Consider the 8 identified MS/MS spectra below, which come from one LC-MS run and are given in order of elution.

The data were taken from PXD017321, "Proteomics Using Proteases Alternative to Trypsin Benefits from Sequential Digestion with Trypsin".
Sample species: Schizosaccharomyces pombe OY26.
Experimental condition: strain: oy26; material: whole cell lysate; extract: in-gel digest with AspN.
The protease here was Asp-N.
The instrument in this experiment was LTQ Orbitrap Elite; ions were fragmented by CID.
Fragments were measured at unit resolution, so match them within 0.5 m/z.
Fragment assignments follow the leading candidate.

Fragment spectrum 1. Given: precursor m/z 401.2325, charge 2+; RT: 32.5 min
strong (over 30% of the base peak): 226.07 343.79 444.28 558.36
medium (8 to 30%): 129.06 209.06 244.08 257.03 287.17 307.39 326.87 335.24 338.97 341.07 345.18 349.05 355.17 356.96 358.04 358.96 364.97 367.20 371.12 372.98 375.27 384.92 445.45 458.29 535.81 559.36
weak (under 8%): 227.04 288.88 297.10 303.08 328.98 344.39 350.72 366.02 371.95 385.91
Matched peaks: 345.18 y3, 444.28 y4, 558.36 y5, 343.79 y6(2+), 244.08 b2, 226.07 b2-18, 341.07 b3-17, 445.45 y4 isotope, 559.36 y5 isotope
Candidates, best first:
1. DKNVRLG, high

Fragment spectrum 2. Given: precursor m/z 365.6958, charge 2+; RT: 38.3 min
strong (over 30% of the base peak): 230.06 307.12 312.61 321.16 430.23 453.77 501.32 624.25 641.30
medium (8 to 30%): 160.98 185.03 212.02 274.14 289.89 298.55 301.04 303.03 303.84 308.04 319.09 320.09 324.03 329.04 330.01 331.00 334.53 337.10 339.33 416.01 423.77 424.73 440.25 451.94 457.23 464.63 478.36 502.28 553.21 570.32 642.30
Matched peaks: 160.98 y2, 274.14 y3, 430.23 y4, 501.32 y5, 230.06 b2, 301.04 b3, 457.23 b4, 570.32 b5, 641.30 b6, 321.16 b6(2+), 212.02 b2-18, 553.21 b5-17, 624.25 b6-17, 502.28 y5 isotope, 642.30 b6 isotope
Candidates, best first:
1. DNARLAA, high

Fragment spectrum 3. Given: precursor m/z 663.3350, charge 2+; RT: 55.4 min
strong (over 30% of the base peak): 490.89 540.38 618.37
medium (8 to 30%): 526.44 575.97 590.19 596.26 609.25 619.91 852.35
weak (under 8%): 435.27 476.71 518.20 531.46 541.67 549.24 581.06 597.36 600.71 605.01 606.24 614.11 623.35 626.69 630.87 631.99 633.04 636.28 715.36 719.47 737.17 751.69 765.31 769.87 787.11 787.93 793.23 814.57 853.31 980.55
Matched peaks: 715.36 b6, 852.35 b7, 590.19 b10(2+), 490.89 b8(2+) or y8-18(2+), 540.38 b9(2+) or y9-18(2+), 853.31 b7 isotope
Candidates, best first:
1. DLVC(cam)RAHQVVE, high

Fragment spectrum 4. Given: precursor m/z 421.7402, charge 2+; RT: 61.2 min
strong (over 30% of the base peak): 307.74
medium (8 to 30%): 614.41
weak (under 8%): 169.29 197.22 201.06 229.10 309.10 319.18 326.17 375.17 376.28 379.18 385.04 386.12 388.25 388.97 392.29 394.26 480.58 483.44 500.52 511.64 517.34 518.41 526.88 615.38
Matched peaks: 517.34 y5, 614.41 y6, 307.74 y6(2+), 229.10 b2, 201.06 a2, 518.41 y5 isotope, 615.38 y6 isotope
Candidates, best first:
1. DLPVGRSV, fairly high
2. DLPQTRL, very low
Different peptides fit this precursor.

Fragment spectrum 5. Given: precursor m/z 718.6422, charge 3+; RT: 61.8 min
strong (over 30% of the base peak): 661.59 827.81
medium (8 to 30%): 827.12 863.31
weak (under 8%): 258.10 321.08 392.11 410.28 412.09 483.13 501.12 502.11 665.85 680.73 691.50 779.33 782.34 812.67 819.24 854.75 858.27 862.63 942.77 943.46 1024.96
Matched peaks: 779.33 y14(2+), 827.81 y15(2+), 863.31 y16(2+), 661.59 y18(3+), 680.73 y19(3+), 501.12 b5, 502.11 b5 isotope
Candidates, best first:
1. DGPC(cam)APPEYAENHGPGWRSG, fairly high

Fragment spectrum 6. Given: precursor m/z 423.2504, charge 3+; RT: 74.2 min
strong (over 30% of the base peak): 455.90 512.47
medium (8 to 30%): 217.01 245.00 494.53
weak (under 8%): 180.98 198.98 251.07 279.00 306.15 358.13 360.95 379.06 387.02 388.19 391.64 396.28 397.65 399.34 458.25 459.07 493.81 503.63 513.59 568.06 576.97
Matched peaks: 399.34 y7(2+), 455.90 y8(2+), 512.47 y9(2+), 245.00 b2, 358.13 b3, 396.28 y4-18, 217.01 a2
Candidates, best first:
1. DELIRLNPGLK, fairly high

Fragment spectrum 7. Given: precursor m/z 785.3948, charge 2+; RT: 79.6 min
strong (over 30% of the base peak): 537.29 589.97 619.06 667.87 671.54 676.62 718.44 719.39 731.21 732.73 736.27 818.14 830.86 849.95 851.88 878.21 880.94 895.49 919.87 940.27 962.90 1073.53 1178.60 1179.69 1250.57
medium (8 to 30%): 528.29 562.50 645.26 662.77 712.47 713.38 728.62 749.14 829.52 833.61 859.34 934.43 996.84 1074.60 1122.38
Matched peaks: 718.44 y7, 833.61 y8, 934.43 y9, 1178.60 y11, 589.97 y11(2+), 671.54 y12(2+), 1122.38 b10, 1250.57 b11, 1179.69 y11 isotope
Candidates, best first:
1. (ac)-ADYPFTDKAAKTLS, high

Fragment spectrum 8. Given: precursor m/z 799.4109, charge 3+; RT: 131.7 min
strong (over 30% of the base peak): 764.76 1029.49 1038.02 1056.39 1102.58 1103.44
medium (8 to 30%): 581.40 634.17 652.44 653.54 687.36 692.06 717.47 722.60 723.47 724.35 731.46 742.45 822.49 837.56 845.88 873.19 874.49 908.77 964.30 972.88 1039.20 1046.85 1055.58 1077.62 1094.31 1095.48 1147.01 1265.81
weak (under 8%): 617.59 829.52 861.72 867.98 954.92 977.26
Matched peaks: 581.40 y5, 652.44 y6, 723.47 y7, 822.49 y8, 1055.58 y20(2+), 1077.62 b10, 731.46 b14(2+), 837.56 b16(2+), 873.19 b17(2+), 908.77 b18(2+), 972.88 b19(2+), 1029.49 b20(2+), 1102.58 b21(2+), 722.60 b14-18(2+), 653.54 y6 isotope, 724.35 y7 isotope
Candidates, best first:
1. DGNPSTMNFLTSPVIVAAKIFSS, high